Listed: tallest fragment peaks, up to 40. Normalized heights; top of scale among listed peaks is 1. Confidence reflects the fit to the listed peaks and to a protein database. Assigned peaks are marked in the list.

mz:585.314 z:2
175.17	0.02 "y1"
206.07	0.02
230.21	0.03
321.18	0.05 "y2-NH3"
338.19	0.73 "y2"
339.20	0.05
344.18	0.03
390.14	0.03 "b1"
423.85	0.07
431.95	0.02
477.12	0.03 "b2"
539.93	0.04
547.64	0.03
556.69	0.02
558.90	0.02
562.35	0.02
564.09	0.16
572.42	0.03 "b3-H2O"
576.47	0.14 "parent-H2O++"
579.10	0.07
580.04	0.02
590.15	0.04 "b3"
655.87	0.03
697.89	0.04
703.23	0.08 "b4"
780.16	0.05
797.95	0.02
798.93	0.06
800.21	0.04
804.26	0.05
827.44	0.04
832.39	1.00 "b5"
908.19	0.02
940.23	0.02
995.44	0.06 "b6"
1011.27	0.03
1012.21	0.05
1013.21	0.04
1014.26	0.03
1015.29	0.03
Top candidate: [+229.1629]-C[+57.0215]SILEYR - 0.99
PTMs: a TMT 6/10/11-plex tag on the N-terminus and carbamidomethylation on C1 | Explained intensity: 66% | Precursor neutral mass: 1168.613 Da | Order not fixed by the main ion series: none

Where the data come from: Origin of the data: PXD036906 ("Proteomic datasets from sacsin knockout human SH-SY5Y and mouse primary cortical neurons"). Taxon: Mus musculus. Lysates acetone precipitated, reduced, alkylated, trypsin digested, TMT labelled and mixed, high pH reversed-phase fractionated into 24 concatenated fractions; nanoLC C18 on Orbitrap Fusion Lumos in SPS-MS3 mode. The proteins underwent trypsin digestion. Frag. method: CID. Fragment masses are of low resolution, good to about 0.5 m/z.